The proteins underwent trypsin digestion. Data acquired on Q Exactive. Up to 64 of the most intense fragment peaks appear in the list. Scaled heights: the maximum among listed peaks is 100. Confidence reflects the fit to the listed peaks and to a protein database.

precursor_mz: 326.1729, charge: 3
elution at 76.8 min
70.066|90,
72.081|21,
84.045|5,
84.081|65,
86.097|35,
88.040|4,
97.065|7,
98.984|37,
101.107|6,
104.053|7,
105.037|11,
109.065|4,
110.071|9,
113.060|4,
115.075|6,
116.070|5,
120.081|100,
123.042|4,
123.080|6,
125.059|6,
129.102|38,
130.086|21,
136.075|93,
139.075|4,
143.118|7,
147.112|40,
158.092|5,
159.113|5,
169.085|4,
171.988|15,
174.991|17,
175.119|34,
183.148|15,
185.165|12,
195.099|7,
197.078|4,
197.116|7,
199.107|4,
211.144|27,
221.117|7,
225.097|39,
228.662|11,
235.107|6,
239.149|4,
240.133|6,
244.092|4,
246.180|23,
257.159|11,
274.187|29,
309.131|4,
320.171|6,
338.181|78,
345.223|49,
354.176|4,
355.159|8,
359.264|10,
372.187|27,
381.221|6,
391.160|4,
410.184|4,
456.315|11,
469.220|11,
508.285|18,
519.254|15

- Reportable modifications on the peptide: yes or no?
  None.

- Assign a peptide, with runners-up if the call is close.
    SHLMYAVR, probability 0.99

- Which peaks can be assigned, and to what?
  72.081 Imm-V; 86.097 Imm-L/I; 104.053 Imm-M; 110.071 Imm-H; 136.075 Imm-Y; 158.092 y1-NH3; 175.119 y1; 225.097 b2; 257.159 y2-NH3; 274.187 y2; 338.181 b3; 345.223 y3; 469.220 b4; 508.285 y4

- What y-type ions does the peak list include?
  y1, y2, y3 and y4.

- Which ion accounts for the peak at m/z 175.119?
  The ion y1 accounts for m/z 175.119: the last residue (R), charge 1+.